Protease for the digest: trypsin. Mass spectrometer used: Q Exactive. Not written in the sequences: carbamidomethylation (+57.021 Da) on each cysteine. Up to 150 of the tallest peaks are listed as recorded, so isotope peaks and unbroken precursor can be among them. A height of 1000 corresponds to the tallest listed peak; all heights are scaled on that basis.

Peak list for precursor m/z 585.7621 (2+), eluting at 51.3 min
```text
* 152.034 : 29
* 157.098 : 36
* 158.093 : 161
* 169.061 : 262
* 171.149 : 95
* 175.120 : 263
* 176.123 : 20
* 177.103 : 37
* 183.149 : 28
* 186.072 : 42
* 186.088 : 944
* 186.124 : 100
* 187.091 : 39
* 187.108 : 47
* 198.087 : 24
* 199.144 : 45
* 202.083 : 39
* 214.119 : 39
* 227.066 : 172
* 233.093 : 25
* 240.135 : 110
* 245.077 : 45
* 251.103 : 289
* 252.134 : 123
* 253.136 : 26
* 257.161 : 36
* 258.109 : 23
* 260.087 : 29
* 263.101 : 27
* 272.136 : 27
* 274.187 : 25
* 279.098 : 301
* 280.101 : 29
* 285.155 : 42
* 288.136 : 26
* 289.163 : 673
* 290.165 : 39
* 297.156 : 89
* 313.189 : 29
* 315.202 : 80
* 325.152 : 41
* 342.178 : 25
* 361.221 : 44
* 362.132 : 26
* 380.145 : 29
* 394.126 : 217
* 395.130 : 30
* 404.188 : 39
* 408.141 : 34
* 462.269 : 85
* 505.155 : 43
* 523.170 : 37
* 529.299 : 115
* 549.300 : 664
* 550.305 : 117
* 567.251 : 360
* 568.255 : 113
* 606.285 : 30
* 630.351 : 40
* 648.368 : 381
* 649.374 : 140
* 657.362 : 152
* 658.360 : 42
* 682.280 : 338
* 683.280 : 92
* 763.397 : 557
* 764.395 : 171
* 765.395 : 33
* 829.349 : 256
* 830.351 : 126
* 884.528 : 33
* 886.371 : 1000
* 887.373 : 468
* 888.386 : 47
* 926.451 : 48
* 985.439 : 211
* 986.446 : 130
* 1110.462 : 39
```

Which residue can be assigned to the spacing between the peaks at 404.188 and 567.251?
Spacing 163.063 -> tyrosine (Y), residue mass 163.063.

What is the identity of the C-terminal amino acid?
Arginine, symbol R.

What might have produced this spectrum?
1. ANVGFDYDNR (confident, 99%)

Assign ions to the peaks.
157.098 int(VG)
158.093 a(2)
169.061 b(2)-NH3
175.120 y(1)
176.123 y(1) M+1
186.088 b(2)
186.124 int(NV-CO)
187.091 b(2) M+1
214.119 int(NV)
251.103 int(DY-CO)
257.161 a(3)
263.101 int(FD)
272.136 y(2)-NH3
279.098 int(DY)
280.101 int(DY) M+1
285.155 b(3)
289.163 y(2)
290.165 y(2) M+1
325.152 b(4)-NH3
342.178 b(4)
394.126 int(DYD)
395.130 int(DYD) M+1
404.188 y(3)
567.251 y(4)
568.255 y(4) M+1
682.280 y(5)
683.280 y(5) M+1
829.349 y(6)
830.351 y(6) M+1
886.371 y(7)
887.373 y(7) M+1
985.439 y(8)
986.446 y(8) M+1

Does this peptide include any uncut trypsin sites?
No, none.